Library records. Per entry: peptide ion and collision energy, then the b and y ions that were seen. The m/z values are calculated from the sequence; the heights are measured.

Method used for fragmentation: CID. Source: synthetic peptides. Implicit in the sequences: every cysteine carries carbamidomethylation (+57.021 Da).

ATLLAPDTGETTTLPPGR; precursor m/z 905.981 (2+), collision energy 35
[
mz 329.193 intens 1.0 (y3)
mz 399.260 intens 3.0 (b4)
mz 426.246 intens 100.0 (y4)
mz 470.297 intens 8.0 (b5)
mz 539.330 intens 7.0 (y5)
mz 567.350 intens 3.0 (b6)
mz 640.378 intens 4.0 (y6)
mz 671.336 intens 6.0 (y13(2+))
mz 682.377 intens 1.0 (b7)
mz 706.854 intens 6.0 (y14(2+))
mz 741.425 intens 3.0 (y7)
mz 763.396 intens 3.0 (y15(2+))
mz 783.425 intens 3.0 (b8)
mz 819.938 intens 3.0 (y16(2+))
mz 840.446 intens 2.0 (b9)
mz 842.473 intens 8.0 (y8)
mz 870.462 intens 3.0 (y17(2+))
mz 969.489 intens 3.0 (b10)
mz 971.516 intens 2.0 (y9)
mz 1028.537 intens 4.0 (y10)
mz 1070.536 intens 2.0 (b11)
mz 1129.585 intens 2.0 (y11)
mz 1171.584 intens 2.0 (b12)
mz 1244.612 intens 2.0 (y12)
mz 1272.632 intens 4.0 (b13)
mz 1341.664 intens 57.0 (y13)
mz 1385.716 intens 74.0 (b14)
mz 1412.702 intens 10.0 (y14)
mz 1482.769 intens 1.0 (b15)
]

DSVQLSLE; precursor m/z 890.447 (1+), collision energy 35
[
mz 430.193 intens 3.6 (b4)
mz 461.261 intens 7.1 (y4)
mz 543.277 intens 30.3 (b5)
mz 589.319 intens 14.3 (y5)
mz 630.309 intens 37.5 (b6)
mz 688.388 intens 5.4 (y6)
mz 743.393 intens 100.0 (b7)
mz 775.420 intens 3.6 (y7)
]

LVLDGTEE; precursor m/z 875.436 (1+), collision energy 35
[
mz 277.103 intens 1.0 (y2)
mz 326.244 intens 1.0 (b3)
mz 378.151 intens 2.0 (y3)
mz 435.172 intens 6.0 (y4)
mz 441.271 intens 14.0 (b4)
mz 498.292 intens 13.0 (b5)
mz 550.199 intens 31.0 (y5)
mz 599.340 intens 32.0 (b6)
mz 663.283 intens 100.0 (y6)
mz 728.383 intens 72.0 (b7)
mz 762.352 intens 5.0 (y7)
]

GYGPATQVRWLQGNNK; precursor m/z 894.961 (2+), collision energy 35
[
mz 261.156 intens 3.0 (y2)
mz 375.199 intens 4.0 (y3)
mz 432.220 intens 25.0 (y4)
mz 446.203 intens 3.0 (b5)
mz 508.275 intens 4.0 (y8(2+))
mz 547.251 intens 3.0 (b6)
mz 560.279 intens 10.0 (y5)
mz 615.325 intens 3.0 (b11(2+))
mz 621.839 intens 5.0 (y10(2+))
mz 672.363 intens 10.0 (y11(2+))
mz 673.363 intens 14.0 (y6)
mz 675.310 intens 5.0 (b7)
mz 679.354 intens 5.0 (b12(2+))
mz 707.881 intens 3.0 (y12(2+))
mz 756.408 intens 55.0 (y13(2+))
mz 764.886 intens 6.0 (b14(2+))
mz 774.378 intens 10.0 (b8)
mz 784.918 intens 100.0 (y14(2+))
mz 821.908 intens 16.0 (b15(2+))
mz 859.442 intens 24.0 (y7)
mz 866.450 intens 17.0 (y15(2+))
mz 930.479 intens 22.0 (b9)
mz 1015.543 intens 30.0 (y8)
mz 1114.612 intens 22.0 (y9)
mz 1116.558 intens 17.0 (b10)
mz 1229.643 intens 65.0 (b11)
mz 1242.670 intens 17.0 (y10)
mz 1343.718 intens 10.0 (y11)
mz 1357.701 intens 58.0 (b12)
mz 1414.723 intens 12.0 (b13)
mz 1511.808 intens 3.0 (y13)
mz 1528.766 intens 14.0 (b14)
mz 1568.829 intens 1.0 (y14)
mz 1642.808 intens 3.0 (b15)
]

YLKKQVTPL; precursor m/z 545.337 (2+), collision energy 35
[
mz 229.155 intens 100.0 (y2)
mz 277.155 intens 3.0 (b2)
mz 330.202 intens 14.0 (y3)
mz 331.205 intens 3.0 (b5(2+))
mz 343.216 intens 7.0 (y6(2+))
mz 405.250 intens 2.0 (b3)
mz 407.263 intens 13.0 (y7(2+))
mz 429.271 intens 3.0 (y4)
mz 431.263 intens 9.0 (b7(2+))
mz 463.805 intens 10.0 (y8(2+))
mz 479.790 intens 50.0 (b8(2+))
mz 533.345 intens 13.0 (b4)
mz 557.329 intens 2.0 (y5)
mz 661.403 intens 5.0 (b5)
mz 685.424 intens 19.0 (y6)
mz 760.472 intens 17.0 (b6)
mz 813.519 intens 19.0 (y7)
mz 861.519 intens 65.0 (b7)
mz 926.603 intens 1.0 (y8)
mz 958.572 intens 7.0 (b8)
]

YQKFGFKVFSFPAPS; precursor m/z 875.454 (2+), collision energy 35
[
mz 274.140 intens 2.0 (y3)
mz 292.129 intens 7.0 (b2)
mz 371.193 intens 19.0 (y4)
mz 420.224 intens 4.0 (b3)
mz 490.266 intens 2.0 (y9(2+))
mz 518.261 intens 8.0 (y5)
mz 567.293 intens 13.0 (b4)
mz 573.311 intens 4.0 (b9(2+))
mz 592.311 intens 1.0 (y11(2+))
mz 605.293 intens 3.0 (y6)
mz 616.827 intens 2.0 (b10(2+))
mz 624.314 intens 4.0 (b5)
mz 665.845 intens 2.0 (y12(2+))
mz 690.361 intens 8.0 (b11(2+))
mz 729.893 intens 17.0 (y13(2+))
mz 738.887 intens 12.0 (b12(2+))
mz 752.361 intens 15.0 (y7)
mz 771.382 intens 15.0 (b6)
mz 774.406 intens 100.0 (b13(2+))
mz 793.922 intens 5.0 (y14(2+))
mz 822.932 intens 12.0 (b14(2+))
mz 851.430 intens 10.0 (y8)
mz 899.477 intens 7.0 (b7)
mz 979.525 intens 13.0 (y9)
mz 998.546 intens 16.0 (b8)
mz 1126.593 intens 7.0 (y10)
mz 1145.614 intens 17.0 (b9)
mz 1183.615 intens 17.0 (y11)
mz 1232.646 intens 9.0 (b10)
mz 1330.683 intens 21.0 (y12)
mz 1379.715 intens 47.0 (b11)
mz 1458.778 intens 6.0 (y13)
mz 1476.767 intens 1.0 (b12)
mz 1547.805 intens 17.0 (b13)
]

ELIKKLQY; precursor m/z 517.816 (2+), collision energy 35
[
mz 182.081 intens 25.0 (y1)
mz 242.660 intens 25.0 (b4(2+))
mz 243.134 intens 37.5 (b2)
mz 310.140 intens 25.0 (y2)
mz 396.753 intens 50.0 (y6(2+))
mz 427.279 intens 100.0 (b7(2+))
mz 453.295 intens 75.0 (y7(2+))
mz 551.319 intens 50.0 (y4)
mz 679.414 intens 87.5 (y5)
mz 725.492 intens 25.0 (b6)
mz 792.498 intens 75.0 (y6)
mz 853.551 intens 12.5 (b7)
]

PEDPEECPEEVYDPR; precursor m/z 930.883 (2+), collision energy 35
[
mz 272.172 intens 28.0 (y2)
mz 342.130 intens 8.0 (b3)
mz 387.199 intens 2.0 (y3)
mz 550.262 intens 6.0 (y4)
mz 568.225 intens 3.0 (b5)
mz 582.753 intens 2.0 (y9(2+))
mz 649.330 intens 6.0 (y5)
mz 697.268 intens 13.0 (b6)
mz 760.322 intens 12.0 (y12(2+))
mz 778.373 intens 4.0 (y6)
mz 817.836 intens 5.0 (y13(2+))
mz 857.298 intens 21.0 (b7)
mz 907.416 intens 2.0 (y7)
mz 1004.468 intens 26.0 (y8)
mz 1083.394 intens 3.0 (b9)
mz 1164.499 intens 25.0 (y9)
mz 1212.436 intens 8.0 (b10)
mz 1293.542 intens 7.0 (y10)
mz 1311.505 intens 11.0 (b11)
mz 1422.584 intens 1.0 (y11)
mz 1474.568 intens 5.0 (b12)
mz 1519.637 intens 20.0 (y12)
mz 1589.595 intens 100.0 (b13)
mz 1634.664 intens 4.0 (y13)
]

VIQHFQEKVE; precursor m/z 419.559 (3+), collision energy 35
[
mz 213.160 intens 15.6 (b2)
mz 375.224 intens 3.1 (y3)
mz 390.200 intens 4.7 (y6(2+))
mz 458.730 intens 4.7 (y7(2+))
mz 478.277 intens 1.6 (b4)
mz 504.266 intens 6.2 (y4)
mz 505.775 intens 7.8 (b8(2+))
mz 522.759 intens 100.0 (y8(2+))
mz 555.309 intens 4.7 (b9(2+))
mz 579.301 intens 35.9 (y9(2+))
mz 779.393 intens 1.6 (y6)
]

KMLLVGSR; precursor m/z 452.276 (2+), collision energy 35
[
mz 175.119 intens 3.0 (y1)
mz 243.659 intens 8.0 (b4(2+))
mz 260.143 intens 7.0 (b2)
mz 262.151 intens 2.0 (y2)
mz 319.172 intens 24.0 (y3)
mz 373.227 intens 7.0 (b3)
mz 388.228 intens 2.0 (y7(2+))
mz 418.241 intens 33.0 (y4)
mz 486.311 intens 10.0 (b4)
mz 531.325 intens 38.0 (y5)
mz 585.379 intens 11.0 (b5)
mz 644.409 intens 88.0 (y6)
mz 729.433 intens 1.0 (b7)
mz 775.449 intens 100.0 (y7)
]

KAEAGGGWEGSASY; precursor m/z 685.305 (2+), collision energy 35
[
mz 269.113 intens 32.0 (y2)
mz 329.182 intens 9.0 (b3)
mz 340.150 intens 6.0 (y3)
mz 400.219 intens 8.0 (b4)
mz 427.182 intens 2.0 (y4)
mz 443.706 intens 2.0 (b9(2+))
mz 457.241 intens 5.0 (b5)
mz 472.217 intens 1.0 (b10(2+))
mz 484.204 intens 12.0 (y5)
mz 514.262 intens 6.0 (b6)
mz 515.733 intens 5.0 (b11(2+))
mz 551.252 intens 17.0 (b12(2+))
mz 571.283 intens 16.0 (b7)
mz 594.768 intens 100.0 (b13(2+))
mz 613.246 intens 16.0 (y6)
mz 757.363 intens 24.0 (b8)
mz 799.326 intens 5.0 (y7)
mz 856.347 intens 3.0 (y8)
mz 886.405 intens 36.0 (b9)
mz 913.369 intens 4.0 (y9)
mz 943.427 intens 11.0 (b10)
mz 970.390 intens 9.0 (y10)
mz 1030.459 intens 26.0 (b11)
mz 1041.427 intens 17.0 (y11)
mz 1101.496 intens 78.0 (b12)
mz 1170.470 intens 6.0 (y12)
mz 1188.528 intens 13.0 (b13)
mz 1241.507 intens 4.0 (y13)
]

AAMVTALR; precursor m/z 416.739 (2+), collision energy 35
[
mz 143.081 intens 8.0 (b2)
mz 175.119 intens 14.0 (y1)
mz 230.648 intens 5.0 (y4(2+))
mz 274.122 intens 23.0 (b3)
mz 288.203 intens 14.0 (y2)
mz 345.702 intens 100.0 (y6(2+))
mz 359.240 intens 30.0 (y3)
mz 373.190 intens 48.0 (b4)
mz 381.221 intens 8.0 (y7(2+))
mz 460.288 intens 100.0 (y4)
mz 474.238 intens 17.0 (b5)
mz 545.275 intens 7.0 (b6)
mz 559.356 intens 63.0 (y5)
mz 658.359 intens 8.0 (b7)
mz 690.397 intens 46.0 (y6)
mz 761.434 intens 2.0 (y7)
]

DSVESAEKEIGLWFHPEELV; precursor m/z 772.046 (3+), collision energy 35
[
mz 231.170 intens 1.0 (y2)
mz 528.761 intens 2.0 (y8(2+))
mz 544.759 intens 2.0 (b10(2+))
mz 573.270 intens 2.0 (b11(2+))
mz 585.303 intens 1.0 (y9(2+))
mz 586.308 intens 3.0 (y5)
mz 613.814 intens 2.0 (y10(2+))
mz 629.812 intens 9.0 (b12(2+))
mz 670.356 intens 1.0 (y11(2+))
mz 718.289 intens 2.0 (b7)
mz 722.851 intens 8.0 (b13(2+))
mz 723.367 intens 17.0 (y6)
mz 734.877 intens 1.0 (y12(2+))
mz 796.386 intens 8.0 (b14(2+))
mz 864.915 intens 9.0 (b15(2+))
mz 870.436 intens 9.0 (y7)
mz 942.481 intens 2.0 (y16(2+))
mz 975.427 intens 2.0 (b9)
mz 977.963 intens 6.0 (b17(2+))
mz 1007.002 intens 3.0 (y17(2+))
mz 1042.484 intens 81.0 (b18(2+))
mz 1056.515 intens 7.0 (y8)
mz 1088.511 intens 1.0 (b10)
mz 1099.026 intens 100.0 (b19(2+))
mz 1100.052 intens 50.0 (y19(2+))
mz 1145.532 intens 2.0 (b11)
mz 1226.620 intens 2.0 (y10)
mz 1258.616 intens 3.0 (b12)
]

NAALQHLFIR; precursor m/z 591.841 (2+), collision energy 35
[
mz 175.119 intens 5.0 (y1)
mz 186.087 intens 19.0 (b2)
mz 257.124 intens 39.0 (b3)
mz 288.203 intens 9.0 (y2)
mz 343.211 intens 6.0 (y5(2+))
mz 370.208 intens 14.0 (b4)
mz 407.240 intens 3.0 (y6(2+))
mz 435.271 intens 48.0 (y3)
mz 463.782 intens 24.0 (y7(2+))
mz 498.267 intens 9.0 (b5)
mz 499.301 intens 100.0 (y8(2+))
mz 504.785 intens 2.0 (b9(2+))
mz 534.819 intens 31.0 (y9(2+))
mz 548.355 intens 37.0 (y4)
mz 635.326 intens 17.0 (b6)
mz 685.414 intens 95.0 (y5)
mz 748.410 intens 29.0 (b7)
mz 813.473 intens 96.0 (y6)
mz 895.478 intens 12.0 (b8)
mz 926.557 intens 58.0 (y7)
mz 997.594 intens 26.0 (y8)
mz 1008.562 intens 18.0 (b9)
]